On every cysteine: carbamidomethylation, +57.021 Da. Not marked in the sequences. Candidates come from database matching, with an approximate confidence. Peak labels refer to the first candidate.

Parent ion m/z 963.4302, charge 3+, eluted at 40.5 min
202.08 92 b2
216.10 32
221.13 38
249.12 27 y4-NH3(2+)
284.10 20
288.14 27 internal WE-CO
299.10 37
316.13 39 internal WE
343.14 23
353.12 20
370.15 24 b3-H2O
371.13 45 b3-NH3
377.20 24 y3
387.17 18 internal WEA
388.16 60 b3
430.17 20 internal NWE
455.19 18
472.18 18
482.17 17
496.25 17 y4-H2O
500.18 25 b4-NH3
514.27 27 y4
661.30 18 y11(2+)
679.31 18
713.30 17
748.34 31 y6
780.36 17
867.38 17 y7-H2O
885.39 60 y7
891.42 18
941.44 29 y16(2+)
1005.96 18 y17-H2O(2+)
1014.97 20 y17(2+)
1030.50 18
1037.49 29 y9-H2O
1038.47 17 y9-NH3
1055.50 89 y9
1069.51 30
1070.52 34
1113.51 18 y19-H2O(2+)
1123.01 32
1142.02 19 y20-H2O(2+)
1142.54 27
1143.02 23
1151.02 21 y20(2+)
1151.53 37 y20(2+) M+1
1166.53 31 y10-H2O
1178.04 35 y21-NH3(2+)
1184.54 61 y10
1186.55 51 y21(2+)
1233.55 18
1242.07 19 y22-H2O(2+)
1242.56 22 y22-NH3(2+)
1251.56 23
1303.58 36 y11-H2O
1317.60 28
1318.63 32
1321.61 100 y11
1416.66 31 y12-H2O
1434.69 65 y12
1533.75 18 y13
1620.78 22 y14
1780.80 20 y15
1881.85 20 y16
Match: SNWEAGNTFTCSVLHEGLHN[Ammonia-loss]HHTEK
Probability: 75%
Precursor neutral mass: 2887.269 Da

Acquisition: Digestion: trypsin. The instrument was Q Exactive, and the fragmentation method was HCD.